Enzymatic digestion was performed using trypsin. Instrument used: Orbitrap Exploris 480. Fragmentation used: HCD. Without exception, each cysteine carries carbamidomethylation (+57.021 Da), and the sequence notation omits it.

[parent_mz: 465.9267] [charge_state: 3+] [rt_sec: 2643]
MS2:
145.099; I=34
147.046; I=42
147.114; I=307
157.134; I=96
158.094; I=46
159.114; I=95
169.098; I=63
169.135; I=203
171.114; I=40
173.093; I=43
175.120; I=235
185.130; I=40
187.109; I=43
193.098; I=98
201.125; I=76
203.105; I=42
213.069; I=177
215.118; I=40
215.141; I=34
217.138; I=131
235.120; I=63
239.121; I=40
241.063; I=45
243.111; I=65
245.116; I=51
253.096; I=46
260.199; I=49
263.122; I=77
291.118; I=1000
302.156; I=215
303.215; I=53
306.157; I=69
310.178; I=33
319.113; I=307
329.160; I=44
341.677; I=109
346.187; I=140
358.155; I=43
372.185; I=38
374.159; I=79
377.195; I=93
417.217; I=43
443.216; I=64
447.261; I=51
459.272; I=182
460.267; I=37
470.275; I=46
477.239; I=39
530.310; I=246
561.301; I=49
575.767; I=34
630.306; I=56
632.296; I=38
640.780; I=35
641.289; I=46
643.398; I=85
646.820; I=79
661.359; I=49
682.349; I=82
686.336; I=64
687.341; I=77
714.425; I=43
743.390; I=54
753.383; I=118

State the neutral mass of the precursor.
1394.758 Da, found by subtracting 1.00728 from the m/z and multiplying the difference by 3.

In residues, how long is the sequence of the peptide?
14 residues in total.

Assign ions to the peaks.
530.310	y5+
175.120	y1+
459.272	y4+
346.187	y3+
753.383	b8+
341.677	b7++
377.195	b8++
643.398	y6+
682.349	b7+
306.157	b6++
443.216	b4+
235.120	b2+
158.094	y1-NH3+
329.160	y3-NH3+
714.425	y7+
372.185	b3+

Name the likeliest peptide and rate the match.
* PHHAPAAALALGNR [confident, 99%]

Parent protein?
Protein CDV3 homolog (A0A8R2QX23), residues 204 to 217.

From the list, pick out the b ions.
b2, b3, b4, b6, b7 and b8.

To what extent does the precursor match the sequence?
Error +3.7 ppm vs. calculated m/z 465.9250.